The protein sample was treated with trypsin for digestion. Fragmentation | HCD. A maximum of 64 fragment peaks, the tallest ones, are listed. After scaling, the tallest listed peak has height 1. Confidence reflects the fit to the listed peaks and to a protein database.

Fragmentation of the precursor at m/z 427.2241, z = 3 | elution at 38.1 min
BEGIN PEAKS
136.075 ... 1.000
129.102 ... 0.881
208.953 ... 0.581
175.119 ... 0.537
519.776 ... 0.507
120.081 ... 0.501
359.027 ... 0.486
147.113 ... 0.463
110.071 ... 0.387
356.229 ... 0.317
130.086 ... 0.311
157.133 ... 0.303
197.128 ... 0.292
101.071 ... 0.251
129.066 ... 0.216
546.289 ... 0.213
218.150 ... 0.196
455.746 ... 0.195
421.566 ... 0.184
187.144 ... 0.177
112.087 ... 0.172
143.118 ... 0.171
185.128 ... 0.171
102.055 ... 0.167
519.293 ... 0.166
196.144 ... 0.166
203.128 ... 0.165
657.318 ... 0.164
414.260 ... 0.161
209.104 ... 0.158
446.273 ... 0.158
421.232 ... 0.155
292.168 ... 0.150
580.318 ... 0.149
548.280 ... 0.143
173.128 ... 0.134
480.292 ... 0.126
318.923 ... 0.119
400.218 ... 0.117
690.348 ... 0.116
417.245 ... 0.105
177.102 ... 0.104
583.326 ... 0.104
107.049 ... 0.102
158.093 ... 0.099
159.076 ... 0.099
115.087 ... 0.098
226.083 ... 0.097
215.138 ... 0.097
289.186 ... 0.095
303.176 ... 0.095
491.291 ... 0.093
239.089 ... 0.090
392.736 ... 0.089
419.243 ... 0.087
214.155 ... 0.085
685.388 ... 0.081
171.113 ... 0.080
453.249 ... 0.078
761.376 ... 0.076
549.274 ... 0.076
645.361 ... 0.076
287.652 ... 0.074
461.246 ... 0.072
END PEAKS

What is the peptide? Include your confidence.
KGGLYSQEQAAK
Reliability: high, 90%

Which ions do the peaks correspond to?
101.07: immonium Q; 102.06: immonium E; 129.10: y1-H2O; 130.09: y1-NH3; 136.08: immonium Y; 147.11: y1; 218.15: y2; 289.19: y3; 356.23: b4; 400.22: y4-NH3; 417.25: y4; 519.29: b5; 546.29: y5; 657.32: y6-NH3; 761.38: y7

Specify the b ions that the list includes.
b4 and b5.

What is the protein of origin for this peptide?
Guanine nucleotide-binding protein-like 3-like protein (GNL3L, Q9NVN8), residues 375 to 386.

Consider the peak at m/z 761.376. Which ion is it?
It is y7 at m/z 761.376: the last 7 residues (SQEQAAK), charge 1+.